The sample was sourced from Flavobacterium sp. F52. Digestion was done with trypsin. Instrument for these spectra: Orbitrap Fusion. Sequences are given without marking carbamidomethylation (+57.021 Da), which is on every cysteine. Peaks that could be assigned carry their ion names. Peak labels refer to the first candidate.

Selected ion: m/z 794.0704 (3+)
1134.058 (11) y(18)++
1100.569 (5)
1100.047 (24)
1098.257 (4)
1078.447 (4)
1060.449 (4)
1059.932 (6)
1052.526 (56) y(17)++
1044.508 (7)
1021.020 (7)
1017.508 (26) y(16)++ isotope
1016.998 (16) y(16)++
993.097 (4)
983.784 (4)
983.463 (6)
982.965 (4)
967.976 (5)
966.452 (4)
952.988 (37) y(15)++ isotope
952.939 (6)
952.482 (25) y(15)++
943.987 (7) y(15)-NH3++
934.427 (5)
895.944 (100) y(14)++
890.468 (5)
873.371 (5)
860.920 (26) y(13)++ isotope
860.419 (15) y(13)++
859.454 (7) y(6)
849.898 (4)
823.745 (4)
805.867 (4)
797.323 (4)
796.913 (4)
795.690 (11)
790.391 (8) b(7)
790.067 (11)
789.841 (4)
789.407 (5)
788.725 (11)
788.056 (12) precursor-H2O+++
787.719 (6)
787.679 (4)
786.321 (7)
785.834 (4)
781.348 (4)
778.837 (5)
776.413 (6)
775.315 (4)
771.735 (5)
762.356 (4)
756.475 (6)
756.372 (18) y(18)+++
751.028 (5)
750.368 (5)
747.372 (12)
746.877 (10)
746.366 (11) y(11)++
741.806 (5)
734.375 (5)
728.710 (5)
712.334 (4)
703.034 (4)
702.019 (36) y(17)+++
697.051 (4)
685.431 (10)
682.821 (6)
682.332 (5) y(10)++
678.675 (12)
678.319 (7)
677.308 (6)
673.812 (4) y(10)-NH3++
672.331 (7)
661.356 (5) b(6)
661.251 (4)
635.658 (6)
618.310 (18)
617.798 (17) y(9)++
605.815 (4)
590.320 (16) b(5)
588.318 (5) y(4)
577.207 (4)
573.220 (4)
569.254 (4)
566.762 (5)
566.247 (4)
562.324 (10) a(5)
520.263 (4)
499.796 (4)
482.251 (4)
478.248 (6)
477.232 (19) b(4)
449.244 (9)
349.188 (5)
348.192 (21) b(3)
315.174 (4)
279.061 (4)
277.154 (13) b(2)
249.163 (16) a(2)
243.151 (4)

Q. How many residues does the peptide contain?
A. It has 19 residues.

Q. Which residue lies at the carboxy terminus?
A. That is arginine (R).

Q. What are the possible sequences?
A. LYAEIAEVKEPYDRDNLWR
Estimated probability: 0.99
Could also be: none